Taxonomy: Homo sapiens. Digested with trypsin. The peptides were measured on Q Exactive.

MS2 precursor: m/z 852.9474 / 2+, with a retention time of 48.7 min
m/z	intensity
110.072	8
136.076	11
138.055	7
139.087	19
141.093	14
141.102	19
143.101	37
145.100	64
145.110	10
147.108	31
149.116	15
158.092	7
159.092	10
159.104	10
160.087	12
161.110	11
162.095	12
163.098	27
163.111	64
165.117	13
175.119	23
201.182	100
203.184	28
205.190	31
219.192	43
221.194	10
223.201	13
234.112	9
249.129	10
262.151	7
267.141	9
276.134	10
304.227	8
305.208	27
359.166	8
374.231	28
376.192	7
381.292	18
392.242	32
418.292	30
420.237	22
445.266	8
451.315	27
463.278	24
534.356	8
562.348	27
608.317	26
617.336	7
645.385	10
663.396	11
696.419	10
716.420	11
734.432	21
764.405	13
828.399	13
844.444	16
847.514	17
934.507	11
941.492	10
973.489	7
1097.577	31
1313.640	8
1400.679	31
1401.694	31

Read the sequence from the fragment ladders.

The precursor appears at m/z 852.9474 with charge 2+; its neutral mass is 1703.880 Da.

y series, C-terminal residue first, counted from water plus a proton (19.018):
y1 175.119: +156.101 = R
y2 262.151: +87.032 = S
y3 376.192: +114.041 = N
y5 617.336: +241.144 = perhaps L/I + Q (order unknown)
y6 764.405: +147.069 = F
y8 934.507: +170.102 = perhaps A + V, or G + L/I (order unknown)
y9 1097.577: +163.070 = Y
y11 1313.640: +216.063 = perhaps D + T, or E + S (order unknown)
Gap between the last y ion and the whole peptide (MH+): 391.25 = S with the terminal +304.21

b ladder, read from the N-terminal end, beginning with a proton (1.007):
b1 392.242: +391.235 = S with the terminal +304.21
b3 608.317: +216.075 = perhaps D + T, or E + S (order unknown)
b5 828.399: +220.082 = perhaps G + Y (order unknown)
b6 941.492: +113.093 = L/I

The complement of y 934.507 lies 57.01 from b 828.399: G

These singly charged ions give only part of the sequence: [iTRAQ8plex]-S<gap 216.075>YGLF<gap 241.144>NSR. Any L could be I.

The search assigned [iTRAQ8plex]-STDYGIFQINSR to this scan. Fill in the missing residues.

Gap 216.075 -> TD (216.075)
Gap 241.144 -> QI (241.143)
The peptide's calculated mass is 1703.879 Da.

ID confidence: confident, 99%
Fragment annotation: b1 392.24 | y9 1097.58 | b3 608.32 | y1 175.12 | prec-17(2+) 844.44 | b5 828.40 | y6 764.41 | y8 934.51 | imm. Y 136.08 | b6 941.49 | y11 1313.64 | y3-17 359.17 | y5 617.34 | y1-17 158.09 | y2 262.15 | y3 376.19